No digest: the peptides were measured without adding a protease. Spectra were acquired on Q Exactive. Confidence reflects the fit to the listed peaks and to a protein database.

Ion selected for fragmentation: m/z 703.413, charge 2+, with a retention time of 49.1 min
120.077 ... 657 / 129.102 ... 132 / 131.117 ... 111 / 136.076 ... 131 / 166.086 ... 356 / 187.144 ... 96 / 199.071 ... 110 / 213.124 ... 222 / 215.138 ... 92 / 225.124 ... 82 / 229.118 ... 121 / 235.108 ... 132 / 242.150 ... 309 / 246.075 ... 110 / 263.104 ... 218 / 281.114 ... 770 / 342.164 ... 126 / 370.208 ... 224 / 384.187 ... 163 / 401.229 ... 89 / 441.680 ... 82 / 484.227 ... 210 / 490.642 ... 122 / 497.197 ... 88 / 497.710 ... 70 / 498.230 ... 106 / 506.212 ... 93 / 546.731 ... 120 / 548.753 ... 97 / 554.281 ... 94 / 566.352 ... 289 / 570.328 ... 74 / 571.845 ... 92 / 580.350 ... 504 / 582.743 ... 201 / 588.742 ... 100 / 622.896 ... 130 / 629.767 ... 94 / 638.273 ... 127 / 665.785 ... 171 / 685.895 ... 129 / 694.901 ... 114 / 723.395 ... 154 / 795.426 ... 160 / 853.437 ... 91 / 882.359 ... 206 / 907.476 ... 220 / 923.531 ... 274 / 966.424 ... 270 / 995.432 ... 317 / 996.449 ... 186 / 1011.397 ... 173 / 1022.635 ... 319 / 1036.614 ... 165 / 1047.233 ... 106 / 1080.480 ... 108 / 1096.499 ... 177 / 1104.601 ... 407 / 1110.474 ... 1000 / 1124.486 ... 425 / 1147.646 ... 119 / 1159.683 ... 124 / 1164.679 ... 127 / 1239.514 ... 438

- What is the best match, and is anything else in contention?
  LQQLKALLNHLD 99%

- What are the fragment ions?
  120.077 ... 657 none / 129.102 ... 132 none / 131.117 ... 111 none / 136.076 ... 131 none / 166.086 ... 356 none / 187.144 ... 96 none / 199.071 ... 110 none / 213.124 ... 222 none / 215.138 ... 92 none / 225.124 ... 82 b2-NH3 / 229.118 ... 121 y2-H2O / 235.108 ... 132 none / 242.150 ... 309 b2 / 246.075 ... 110 none / 263.104 ... 218 none / 281.114 ... 770 none / 342.164 ... 126 none / 370.208 ... 224 b3 / 384.187 ... 163 y3 / 401.229 ... 89 none / 441.680 ... 82 none / 484.227 ... 210 none / 490.642 ... 122 none / 497.197 ... 88 none / 497.710 ... 70 none / 498.230 ... 106 y4 / 506.212 ... 93 none / 546.731 ... 120 none / 548.753 ... 97 none / 554.281 ... 94 none / 566.352 ... 289 none / 570.328 ... 74 none / 571.845 ... 92 none / 580.350 ... 504 b10(2+) / 582.743 ... 201 none / 588.742 ... 100 none / 622.896 ... 130 none / 629.767 ... 94 none / 638.273 ... 127 none / 665.785 ... 171 none / 685.895 ... 129 none / 694.901 ... 114 parent-NH3(2+) / 723.395 ... 154 none / 795.426 ... 160 none / 853.437 ... 91 none / 882.359 ... 206 none / 907.476 ... 220 none / 923.531 ... 274 y8 / 966.424 ... 270 none / 995.432 ... 317 none / 996.449 ... 186 none / 1011.397 ... 173 none / 1022.635 ... 319 b9 / 1036.614 ... 165 y9 / 1047.233 ... 106 none / 1080.480 ... 108 none / 1096.499 ... 177 none / 1104.601 ... 407 none / 1110.474 ... 1000 none / 1124.486 ... 425 none / 1147.646 ... 119 y10-NH3 / 1159.683 ... 124 b10 / 1164.679 ... 127 y10 / 1239.514 ... 438 none

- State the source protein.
  Metal cation symporter ZIP14 (SLC39A14, Q15043), residues 59 to 70.

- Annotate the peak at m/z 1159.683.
  The peak at m/z 1159.683 is b10: the first 10 residues (LQQLKALLNH), charge 1+.

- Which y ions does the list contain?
  y3, y4, y8, y9 and y10.

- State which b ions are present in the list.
  b2, b3, b9 and b10.